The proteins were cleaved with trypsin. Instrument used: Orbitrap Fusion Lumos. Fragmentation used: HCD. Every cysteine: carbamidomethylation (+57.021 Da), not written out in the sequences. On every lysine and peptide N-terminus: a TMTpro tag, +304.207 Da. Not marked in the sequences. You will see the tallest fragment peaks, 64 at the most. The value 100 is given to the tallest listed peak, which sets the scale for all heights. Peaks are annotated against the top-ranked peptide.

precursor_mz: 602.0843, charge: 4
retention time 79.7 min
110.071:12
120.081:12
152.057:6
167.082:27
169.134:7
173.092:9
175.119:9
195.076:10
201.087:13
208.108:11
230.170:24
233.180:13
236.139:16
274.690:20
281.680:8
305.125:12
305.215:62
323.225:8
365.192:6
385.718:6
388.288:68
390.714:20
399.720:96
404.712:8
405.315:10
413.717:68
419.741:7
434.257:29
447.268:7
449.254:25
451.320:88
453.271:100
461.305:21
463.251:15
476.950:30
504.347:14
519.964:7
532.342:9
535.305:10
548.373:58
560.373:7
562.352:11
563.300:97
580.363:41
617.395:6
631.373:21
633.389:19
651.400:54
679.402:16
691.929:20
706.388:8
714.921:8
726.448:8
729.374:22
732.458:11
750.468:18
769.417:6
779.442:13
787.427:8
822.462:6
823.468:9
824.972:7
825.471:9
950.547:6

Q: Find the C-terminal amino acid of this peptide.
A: K, lysine.

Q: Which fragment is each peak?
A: 451.320 is y1 | 580.363 is y2 | 651.400 is y3 | 750.468 is y4 | 950.547 is y6 | 691.929 is y7++ | 434.257 is b1 | 563.300 is b2 | 562.352 is y2-H2O | 281.680 is y2-H2O++ | 633.389 is y3-H2O | 732.458 is y4-H2O | 729.374 is b4-H3PO4 | 679.402 is b7-H3PO4++ | 714.921 is b8-H3PO4++ | 779.442 is b9-H3PO4++ | 535.305 is a2 | 305.215 is intact tag

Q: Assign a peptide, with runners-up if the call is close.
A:
#1 EEPS[+79.9663]PVKAEVAEK (very high, 99%)

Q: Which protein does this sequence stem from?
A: Microtubule-associated protein 1B (MAP1B, P46821), residues 611 to 623.